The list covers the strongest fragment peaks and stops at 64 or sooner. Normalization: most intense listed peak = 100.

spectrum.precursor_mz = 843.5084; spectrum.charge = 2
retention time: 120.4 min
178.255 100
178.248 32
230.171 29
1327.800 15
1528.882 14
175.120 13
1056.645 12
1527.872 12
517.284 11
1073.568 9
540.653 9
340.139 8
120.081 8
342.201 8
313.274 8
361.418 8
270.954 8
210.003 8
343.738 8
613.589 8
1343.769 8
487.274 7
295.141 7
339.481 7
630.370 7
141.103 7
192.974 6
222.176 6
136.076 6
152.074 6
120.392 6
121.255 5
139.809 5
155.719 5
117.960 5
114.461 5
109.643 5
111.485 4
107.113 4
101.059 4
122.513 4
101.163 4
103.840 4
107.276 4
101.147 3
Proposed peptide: [+229.1629]-ESALAETAALLVLR
Probability: 0.90
Modifications: a TMT 6/10/11-plex tag on the N-terminus; Precursor error: +5.7 ppm; Matched intensity: 21%; Bonds covered: 5 of 13; Organism: Desulfitobacterium hafniense; Measured neutral mass: 1685.002 Da
Labelled peaks:
178.255 100 (?)
178.248 32 (?)
230.171 29 (cleaved tag)
1327.800 15 (y13)
1528.882 14 (?)
175.120 13 (y1)
1056.645 12 (y10)
1527.872 12 (?)
517.284 11 (b3)
1073.568 9 (b9)
540.653 9 (?)
340.139 8 (?)
120.081 8 (?)
342.201 8 (?)
313.274 8 (?)
361.418 8 (?)
270.954 8 (?)
210.003 8 (?)
343.738 8 (?)
613.589 8 (?)
1343.769 8 (?)
487.274 7 (?)
295.141 7 (?)
339.481 7 (?)
630.370 7 (b4)
141.103 7 (?)
192.974 6 (?)
222.176 6 (?)
136.076 6 (?)
152.074 6 (?)
120.392 6 (?)
121.255 5 (?)
139.809 5 (?)
155.719 5 (?)
117.960 5 (?)
114.461 5 (?)
109.643 5 (?)
111.485 4 (?)
107.113 4 (?)
101.059 4 (?)
122.513 4 (?)
101.163 4 (?)
103.840 4 (?)
107.276 4 (?)
101.147 3 (?)

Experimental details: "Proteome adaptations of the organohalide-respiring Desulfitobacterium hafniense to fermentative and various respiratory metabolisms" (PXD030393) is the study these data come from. The sample comes from Desulfitobacterium hafniense DCB-2. The sample: strain: DCB-2; material: cells; extract: OFF-Gel peptide fraction; fraction: 02. The proteins had been digested by trypsin. Instrument used: Orbitrap Fusion Lumos. Fragmentation used: HCD.